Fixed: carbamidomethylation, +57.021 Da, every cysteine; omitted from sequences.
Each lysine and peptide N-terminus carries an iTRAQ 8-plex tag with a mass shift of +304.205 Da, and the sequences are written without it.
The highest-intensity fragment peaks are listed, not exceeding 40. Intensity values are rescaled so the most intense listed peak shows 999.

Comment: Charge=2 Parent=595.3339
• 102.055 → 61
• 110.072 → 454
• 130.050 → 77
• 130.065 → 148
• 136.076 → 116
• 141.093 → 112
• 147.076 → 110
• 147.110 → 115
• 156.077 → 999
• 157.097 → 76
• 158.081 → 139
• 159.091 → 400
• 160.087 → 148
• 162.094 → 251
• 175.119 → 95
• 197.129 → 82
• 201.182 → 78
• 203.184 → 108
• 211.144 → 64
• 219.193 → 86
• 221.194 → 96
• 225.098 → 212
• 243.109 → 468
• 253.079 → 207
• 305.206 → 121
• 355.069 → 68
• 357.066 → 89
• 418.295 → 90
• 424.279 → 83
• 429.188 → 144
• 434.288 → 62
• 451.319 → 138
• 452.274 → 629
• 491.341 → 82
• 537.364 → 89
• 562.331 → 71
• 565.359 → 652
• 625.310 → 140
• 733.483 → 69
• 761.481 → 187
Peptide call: FIPVWSH - 0.98
PTMs: only the fixed ones | Calculated monoisotopic mass: 1188.6598 Da | Precursor mass error: -5.5 ppm | Bonds covered: 4 of 6 | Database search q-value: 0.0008 | Source protein: MAM and LDL-receptor class A domain-containing protein 1 (C7M84_003985, A0A3R7P772) | Species: Penaeus vannamei | Peptide ends: one end was not made by the enzyme | Order not shown by the fragments: F1-I2, P3-V4
What each peak is:
• 102.055 → 61 = ?
• 110.072 → 454 = immonium H
• 130.050 → 77 = ?
• 130.065 → 148 = ?
• 136.076 → 116 = ?
• 141.093 → 112 = ?
• 147.076 → 110 = ?
• 147.110 → 115 = ?
• 156.077 → 999 = y1
• 157.097 → 76 = ?
• 158.081 → 139 = ?
• 159.091 → 400 = immonium W
• 160.087 → 148 = ?
• 162.094 → 251 = ?
• 175.119 → 95 = ?
• 197.129 → 82 = internal PV
• 201.182 → 78 = ?
• 203.184 → 108 = ?
• 211.144 → 64 = internal IP
• 219.193 → 86 = ?
• 221.194 → 96 = ?
• 225.098 → 212 = y2-H2O
• 243.109 → 468 = y2
• 253.079 → 207 = ?
• 305.206 → 121 = ?
• 355.069 → 68 = ?
• 357.066 → 89 = ?
• 418.295 → 90 = ?
• 424.279 → 83 = ?
• 429.188 → 144 = y3
• 434.288 → 62 = ?
• 451.319 → 138 = ?
• 452.274 → 629 = ?
• 491.341 → 82 = ?
• 537.364 → 89 = ?
• 562.331 → 71 = ?
• 565.359 → 652 = b2
• 625.310 → 140 = y5
• 733.483 → 69 = ?
• 761.481 → 187 = b4

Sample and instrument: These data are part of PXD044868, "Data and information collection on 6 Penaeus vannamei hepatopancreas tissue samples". The sample under study is from Penaeus vannamei. Recorded for this sample: material: hepatopancreas; treatment: white spot syndrome virus infection; time: 12 h post infection. The protease used was trypsin. Spectra were acquired on Q Exactive HF.